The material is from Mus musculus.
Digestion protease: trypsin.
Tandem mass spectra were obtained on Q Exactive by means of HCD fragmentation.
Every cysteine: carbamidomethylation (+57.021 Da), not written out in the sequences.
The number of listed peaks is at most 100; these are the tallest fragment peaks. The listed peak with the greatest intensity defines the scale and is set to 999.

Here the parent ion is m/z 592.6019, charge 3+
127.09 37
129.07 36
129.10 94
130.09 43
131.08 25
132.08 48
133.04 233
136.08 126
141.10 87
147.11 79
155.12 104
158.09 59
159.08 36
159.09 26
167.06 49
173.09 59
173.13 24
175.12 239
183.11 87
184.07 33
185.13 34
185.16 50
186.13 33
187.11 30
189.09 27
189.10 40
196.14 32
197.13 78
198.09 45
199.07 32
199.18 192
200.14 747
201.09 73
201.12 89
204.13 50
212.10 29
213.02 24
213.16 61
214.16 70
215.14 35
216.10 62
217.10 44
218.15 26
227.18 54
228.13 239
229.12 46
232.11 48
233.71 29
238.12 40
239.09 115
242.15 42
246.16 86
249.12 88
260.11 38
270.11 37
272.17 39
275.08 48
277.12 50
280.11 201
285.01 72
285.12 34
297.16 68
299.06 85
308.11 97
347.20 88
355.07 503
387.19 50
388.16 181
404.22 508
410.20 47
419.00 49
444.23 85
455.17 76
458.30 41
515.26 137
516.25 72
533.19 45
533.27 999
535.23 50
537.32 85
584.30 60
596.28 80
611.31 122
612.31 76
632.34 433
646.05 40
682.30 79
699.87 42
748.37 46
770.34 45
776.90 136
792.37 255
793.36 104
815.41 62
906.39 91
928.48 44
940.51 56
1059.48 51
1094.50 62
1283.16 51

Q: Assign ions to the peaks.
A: 175.12 -> y1 +R, 246.16 -> y2 +A, 347.20 -> y3 +T, 404.22 -> y4 +G, 533.27 -> y5 +E, 632.34 -> y6 +V, 792.37 -> y7 +C, 1094.50 -> y10 +STN, 228.13 -> b2 +NI, 388.16 -> b3 +C, 535.23 -> b4 +F, 682.30 -> b5 +F, 158.09 -> y1-NH3, 515.26 -> y5-H2O, 200.14 -> a2, 131.08 -> internal GT-CO, 159.08 -> internal GT, 173.09 -> internal TA, 189.09 -> internal ST, 198.09 -> internal TN-H2O, 201.12 -> internal VE-CO, 216.10 -> internal TN, 229.12 -> internal VE, 232.11 -> internal CV-CO, 260.11 -> internal CV, 275.08 -> internal NC, 280.11 -> internal CF-CO, 308.11 -> internal CF, 455.17 -> internal CFF, 133.04 -> imm C(cam)

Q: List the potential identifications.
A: {"NICFFSTNCVEGTAR": "confident, 99%"}

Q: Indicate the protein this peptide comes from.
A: Sodium/potassium-transporting ATPase subunit alpha-2 (Atp1a2, Q6PIE5), residues 239 to 253.

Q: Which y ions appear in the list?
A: y1, y2, y3, y4, y5, y6, y7 and y10.

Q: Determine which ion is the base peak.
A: Peak m/z 533.27 -> y5: the last 5 residues (EGTAR), charge 1+.